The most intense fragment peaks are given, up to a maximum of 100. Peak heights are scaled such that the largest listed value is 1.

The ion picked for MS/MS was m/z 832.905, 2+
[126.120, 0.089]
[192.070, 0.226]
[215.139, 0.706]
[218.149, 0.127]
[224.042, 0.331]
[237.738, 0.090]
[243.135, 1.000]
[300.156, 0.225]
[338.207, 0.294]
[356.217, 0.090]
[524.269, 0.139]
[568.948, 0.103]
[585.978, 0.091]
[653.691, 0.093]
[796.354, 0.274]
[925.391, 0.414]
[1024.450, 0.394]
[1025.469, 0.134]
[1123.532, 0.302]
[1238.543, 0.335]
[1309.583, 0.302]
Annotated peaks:
ion	m/z
b2	243.14
a2	215.14
y8	925.39
y9	1024.45
y11	1238.54
y10	1123.53
y12	1309.58
b3-H2O	338.21
y7	796.35
int LAD	300.16
b5-H2O	524.27
y2	218.15
b3	356.22
Putative peptide: ELLADVVENGYEDAK (confident)
PTMs: none
Chemical formula: C72H113N17O28
Intensity explained: 80%
Bond coverage: 8 of 14
Protein: Maltose phosphorylase (mdxK, O06993)
Protein positions: 276-290
Species: Bacillus subtilis
Observed mass: 1663.795 Da
Stretches of unproven order: E1-L2, N9-D13, A14-K15

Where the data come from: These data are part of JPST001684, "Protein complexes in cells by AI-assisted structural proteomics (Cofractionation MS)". The sample analysed here came from Bacillus subtilis subsp. subtilis str. 168. Protein digestion was performed with trypsin. MS/MS acquired on Q Exactive.